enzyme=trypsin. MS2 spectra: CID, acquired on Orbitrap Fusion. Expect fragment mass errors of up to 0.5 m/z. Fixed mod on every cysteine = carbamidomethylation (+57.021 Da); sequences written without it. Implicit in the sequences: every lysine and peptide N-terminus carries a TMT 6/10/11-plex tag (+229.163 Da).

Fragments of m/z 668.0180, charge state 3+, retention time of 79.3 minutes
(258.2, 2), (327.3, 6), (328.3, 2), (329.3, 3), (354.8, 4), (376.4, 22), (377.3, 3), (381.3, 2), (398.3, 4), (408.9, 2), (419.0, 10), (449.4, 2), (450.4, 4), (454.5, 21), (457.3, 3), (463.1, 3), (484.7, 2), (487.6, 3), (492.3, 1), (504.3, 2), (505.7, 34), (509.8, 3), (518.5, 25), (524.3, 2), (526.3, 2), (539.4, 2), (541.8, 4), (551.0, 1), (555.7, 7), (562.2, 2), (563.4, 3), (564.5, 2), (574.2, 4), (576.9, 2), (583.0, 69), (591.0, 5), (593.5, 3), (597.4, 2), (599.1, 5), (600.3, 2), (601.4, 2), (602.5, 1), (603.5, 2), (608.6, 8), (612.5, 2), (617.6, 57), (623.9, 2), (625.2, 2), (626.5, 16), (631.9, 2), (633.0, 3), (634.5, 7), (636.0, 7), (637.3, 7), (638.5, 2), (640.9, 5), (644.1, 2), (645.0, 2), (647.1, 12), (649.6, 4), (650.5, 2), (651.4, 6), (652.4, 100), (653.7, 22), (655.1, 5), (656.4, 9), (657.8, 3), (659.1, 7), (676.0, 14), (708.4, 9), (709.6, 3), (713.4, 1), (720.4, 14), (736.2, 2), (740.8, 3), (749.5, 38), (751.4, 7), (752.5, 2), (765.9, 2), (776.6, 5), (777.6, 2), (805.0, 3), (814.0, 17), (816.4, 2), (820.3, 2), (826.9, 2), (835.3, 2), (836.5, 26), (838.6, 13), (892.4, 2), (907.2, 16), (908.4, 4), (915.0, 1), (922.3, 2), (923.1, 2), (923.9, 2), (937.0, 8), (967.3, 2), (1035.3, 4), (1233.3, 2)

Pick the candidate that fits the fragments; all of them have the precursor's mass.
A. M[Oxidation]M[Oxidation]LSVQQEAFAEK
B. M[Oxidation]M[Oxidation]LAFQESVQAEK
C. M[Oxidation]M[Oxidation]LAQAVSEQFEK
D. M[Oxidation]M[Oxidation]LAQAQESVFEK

The answer is D.

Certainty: 0.99
Identified fragments: y1+ at 376.4; b6++ at 454.5; b7++ at 518.5; b8++ at 583.0; b9-H2O++ at 617.6; b9++ at 626.5; y3-H2O+ at 634.5; b3+ at 637.3; b3+ iso1 at 638.5; y3+ at 652.4; b10++ at 676.0; b4+ at 708.4; b11++ at 749.5; b5+ at 836.5; y5+ at 838.6